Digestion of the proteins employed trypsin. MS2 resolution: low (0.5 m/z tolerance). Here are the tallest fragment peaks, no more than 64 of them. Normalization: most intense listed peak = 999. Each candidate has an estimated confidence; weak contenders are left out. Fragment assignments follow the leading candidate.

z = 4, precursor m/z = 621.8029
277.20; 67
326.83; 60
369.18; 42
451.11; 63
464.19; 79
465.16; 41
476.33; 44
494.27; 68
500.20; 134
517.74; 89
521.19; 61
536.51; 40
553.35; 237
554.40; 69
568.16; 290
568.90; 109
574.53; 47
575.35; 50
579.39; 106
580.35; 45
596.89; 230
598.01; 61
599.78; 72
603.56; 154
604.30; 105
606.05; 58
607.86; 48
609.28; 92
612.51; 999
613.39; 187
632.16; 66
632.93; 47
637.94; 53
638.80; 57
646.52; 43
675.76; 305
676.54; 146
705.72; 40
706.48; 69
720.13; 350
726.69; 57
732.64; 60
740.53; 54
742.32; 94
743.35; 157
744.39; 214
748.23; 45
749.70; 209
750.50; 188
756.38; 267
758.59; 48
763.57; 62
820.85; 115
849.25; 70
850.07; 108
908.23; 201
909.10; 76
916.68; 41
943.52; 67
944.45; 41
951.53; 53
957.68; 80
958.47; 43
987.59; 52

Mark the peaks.
y3 +GHR (369.18) | y5 +PS (553.35) | y9 (951.53) | y12^2 +GPS (596.89) | y15^2 +FTG (749.70) | y15^3 (500.20) | y17^2 +AA (820.85) | y19^3 +PV (612.51) | y23^3 (756.38) | b5 (521.19) | b10 (987.59) | b12-H2O^2 (609.28) | b20-H2O^2 (957.68) | b11^2 or y11^2 (568.16) | y14^2 or b14^2 (675.76) | y5 isotope (554.40)

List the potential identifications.
- AFAAC(+57.02)KPVAAFTGGPSPSDVPSGHR: confident

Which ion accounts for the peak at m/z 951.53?
That's y9 at m/z 951.53, in other words the last 9 residues (PSDVPSGHR), charge 1+.

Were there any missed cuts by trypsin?
Zero missed sites.